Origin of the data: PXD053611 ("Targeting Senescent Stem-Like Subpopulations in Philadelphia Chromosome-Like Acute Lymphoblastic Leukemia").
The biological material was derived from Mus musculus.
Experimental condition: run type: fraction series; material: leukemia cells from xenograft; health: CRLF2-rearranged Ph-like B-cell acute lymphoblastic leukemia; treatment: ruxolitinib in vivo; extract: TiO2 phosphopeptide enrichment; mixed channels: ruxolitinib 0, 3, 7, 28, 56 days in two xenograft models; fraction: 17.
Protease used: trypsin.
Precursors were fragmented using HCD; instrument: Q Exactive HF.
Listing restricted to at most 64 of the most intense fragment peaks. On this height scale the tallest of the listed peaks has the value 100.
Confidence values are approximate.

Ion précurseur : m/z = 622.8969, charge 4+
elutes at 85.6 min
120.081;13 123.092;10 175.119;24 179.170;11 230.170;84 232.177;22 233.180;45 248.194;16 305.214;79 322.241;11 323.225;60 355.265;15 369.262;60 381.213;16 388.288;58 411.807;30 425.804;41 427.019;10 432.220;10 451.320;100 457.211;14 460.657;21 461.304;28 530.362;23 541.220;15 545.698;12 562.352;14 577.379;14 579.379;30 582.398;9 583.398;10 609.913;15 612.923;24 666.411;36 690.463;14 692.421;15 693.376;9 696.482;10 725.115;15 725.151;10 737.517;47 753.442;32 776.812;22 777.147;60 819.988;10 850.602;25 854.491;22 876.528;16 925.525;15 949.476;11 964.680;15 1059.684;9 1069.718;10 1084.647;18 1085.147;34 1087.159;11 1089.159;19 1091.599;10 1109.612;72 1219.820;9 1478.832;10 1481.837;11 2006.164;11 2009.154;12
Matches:
1. (tmtpro)-K(tmtpro)LPK(tmtpro)PSATSSQK(tmtpro), firm, 99%
Chemical formula: C87[13C]28H198N20[15N]8O30; Theoretical neutral mass: 2487.5531 Da; Precursor error: +2.2 ppm; Matched intensity: 41%; Source protein: Outer dense fiber protein 2 (Q2QF28); Organism: Mus musculus; Stretches of unproven order: P3-K4, P5-S6
Fragment matches:
451.320  y1
579.379  y2
666.411  y3
753.442  y4
854.491  y5
925.525  y6
1109.612  y8
819.988  y10^2
876.528  y11^2
737.517  b1
369.262  b1^2
850.602  b2
425.804  b2^2
460.657  b4^3
545.698  b7^3
562.352  y2-NH3
1091.599  y8-H2O
305.214  cleaved tag